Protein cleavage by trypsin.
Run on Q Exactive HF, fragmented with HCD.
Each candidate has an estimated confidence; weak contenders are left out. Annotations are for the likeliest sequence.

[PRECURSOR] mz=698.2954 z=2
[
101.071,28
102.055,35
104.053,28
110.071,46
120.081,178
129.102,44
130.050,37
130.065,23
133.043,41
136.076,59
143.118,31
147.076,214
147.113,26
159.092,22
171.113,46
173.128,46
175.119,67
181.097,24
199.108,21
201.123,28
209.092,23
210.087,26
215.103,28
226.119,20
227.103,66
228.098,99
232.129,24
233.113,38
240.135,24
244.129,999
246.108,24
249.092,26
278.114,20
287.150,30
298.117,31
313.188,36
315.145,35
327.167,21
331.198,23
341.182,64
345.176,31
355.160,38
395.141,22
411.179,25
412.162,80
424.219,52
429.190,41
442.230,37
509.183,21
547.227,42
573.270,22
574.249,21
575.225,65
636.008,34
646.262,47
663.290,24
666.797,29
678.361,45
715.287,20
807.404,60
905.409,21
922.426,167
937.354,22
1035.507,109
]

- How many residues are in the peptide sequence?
  The peptide has 11 residues.

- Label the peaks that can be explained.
  a1+ 101.071; imm(M) 104.053; y1-NH3+ 130.050; imm(C(cam)) 133.043; imm(Y) 136.076; y1+ 147.076; imm(W) 159.092; int. PT-CO 171.113; int. PT-H2O 181.097; int. PT 199.108; y2-H2O+ 226.119; y2-NH3+ 227.103; y2+ 244.129; int. NY 278.114; a2+ 287.150; b2-NH3+ 298.117; b2+ 315.145; y3-H2O+ 327.167; y3+ 345.176; int. YAC(cam) 395.141; b3-H2O+ 411.179; b3-NH3+ 412.162; y4-H2O+ 424.219; b3+ 429.190; y4+ 442.230; int. NYAC(cam) 509.183; y5+ 573.270; b4-NH3+ 575.225; b5-NH3+ 646.262; b5+ 663.290; y6-H2O+ 715.287

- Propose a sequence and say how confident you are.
  QWNYAC(cam)MPTPQ
Assignment confidence: almost certain

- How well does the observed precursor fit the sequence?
  Against the calculated m/z of 698.2946, the error is +1.1 ppm.